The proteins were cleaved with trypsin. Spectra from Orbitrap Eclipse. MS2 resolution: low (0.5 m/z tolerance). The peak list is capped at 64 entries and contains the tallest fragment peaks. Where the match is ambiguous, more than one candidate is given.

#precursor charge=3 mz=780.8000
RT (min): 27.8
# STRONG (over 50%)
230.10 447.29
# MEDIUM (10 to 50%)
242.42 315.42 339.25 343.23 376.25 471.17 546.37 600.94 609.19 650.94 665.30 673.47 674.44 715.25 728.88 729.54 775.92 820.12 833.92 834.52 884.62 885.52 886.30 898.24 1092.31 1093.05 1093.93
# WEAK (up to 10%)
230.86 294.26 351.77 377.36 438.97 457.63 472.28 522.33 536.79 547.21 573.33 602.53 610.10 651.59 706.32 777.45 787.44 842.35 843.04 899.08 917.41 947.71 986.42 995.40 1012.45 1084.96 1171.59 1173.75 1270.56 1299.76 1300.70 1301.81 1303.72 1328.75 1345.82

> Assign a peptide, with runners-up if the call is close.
{"(+229.16)-LQGGK(+229.16)EEQQPLQVAK(+229.16)": "almost certain, 99%"}

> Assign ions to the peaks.
447.29 = y2, 884.62 = y6, 898.24 = b12^2 or y12-H2O^2, 376.25 = y1, 728.88 = b9^2, 674.44 = y4, 546.37 = y3, 343.23 = b1, 665.30 = b8^2, 471.17 = b2, 833.92 = b11^2, 600.94 = b7^2, 885.52 = y6 13C, 947.71 = b13^2, 787.44 = y5, 1328.75 = b8, 777.45 = b10^2, 547.21 = y3 13C, 377.36 = y1 13C, 536.79 = b6^2